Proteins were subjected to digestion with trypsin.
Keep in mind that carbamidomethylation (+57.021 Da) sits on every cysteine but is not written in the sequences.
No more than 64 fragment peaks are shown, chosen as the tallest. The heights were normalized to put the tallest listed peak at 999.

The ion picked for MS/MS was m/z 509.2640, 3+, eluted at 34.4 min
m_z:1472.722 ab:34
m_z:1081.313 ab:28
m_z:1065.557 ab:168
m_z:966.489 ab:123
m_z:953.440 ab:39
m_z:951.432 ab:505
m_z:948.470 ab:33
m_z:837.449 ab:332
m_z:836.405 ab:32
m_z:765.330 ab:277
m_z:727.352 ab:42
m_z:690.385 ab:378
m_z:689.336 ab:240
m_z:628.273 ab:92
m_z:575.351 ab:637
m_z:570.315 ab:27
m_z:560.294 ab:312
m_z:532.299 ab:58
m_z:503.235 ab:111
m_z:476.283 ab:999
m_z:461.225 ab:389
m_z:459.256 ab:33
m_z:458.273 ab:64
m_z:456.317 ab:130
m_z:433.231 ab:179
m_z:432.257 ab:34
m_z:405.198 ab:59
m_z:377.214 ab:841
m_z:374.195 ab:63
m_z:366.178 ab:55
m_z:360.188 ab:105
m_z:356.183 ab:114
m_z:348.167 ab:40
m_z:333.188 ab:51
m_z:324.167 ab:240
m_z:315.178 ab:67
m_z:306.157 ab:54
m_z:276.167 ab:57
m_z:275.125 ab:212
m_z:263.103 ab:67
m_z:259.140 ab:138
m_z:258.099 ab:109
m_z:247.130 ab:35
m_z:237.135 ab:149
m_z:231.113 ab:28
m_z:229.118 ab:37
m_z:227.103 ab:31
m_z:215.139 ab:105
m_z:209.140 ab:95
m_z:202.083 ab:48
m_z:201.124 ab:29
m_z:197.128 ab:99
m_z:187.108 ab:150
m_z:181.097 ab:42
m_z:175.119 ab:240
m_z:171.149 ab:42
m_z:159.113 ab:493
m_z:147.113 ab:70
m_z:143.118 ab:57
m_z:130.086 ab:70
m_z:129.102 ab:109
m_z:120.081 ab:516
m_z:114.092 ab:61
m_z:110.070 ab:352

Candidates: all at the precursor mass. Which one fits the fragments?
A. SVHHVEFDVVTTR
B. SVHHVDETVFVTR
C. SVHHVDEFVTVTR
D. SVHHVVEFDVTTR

A (SVHHVEFDVVTTR). Matched fragment ions of the b and y series: 17 for A, 9 for B, 12 for C and 11 for D.

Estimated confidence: almost certain, 99%
Ions assigned: imm H 110.070 | imm F 120.081 | a2 159.113 | y1 175.119 | b2 187.108 | int VT 201.124 | int VH-CO 209.140 | int VE 229.118 | b4++ 231.113 | int VH 237.135 | int HH-CO 247.130 | y2-NH3 259.140 | int FD 263.103 | int HH 275.125 | y2 276.167 | b3-H2O 306.157 | b3 324.167 | int HVE-H2O 348.167 | y3-NH3 360.188 | int HVE 366.178 | int VHH 374.195 | y3 377.214 | a4 433.231 | y4-H2O 458.273 | y4-NH3 459.256 | b4 461.225 | y4 476.283 | int HHVE 503.235 | a5 532.299 | b5 560.294 | y5 575.351 | b6 689.336 | y6 690.385 | b7 836.405 | y7 837.449 | y8-H2O 948.470 | b8 951.432 | y8 966.489 | y9 1065.557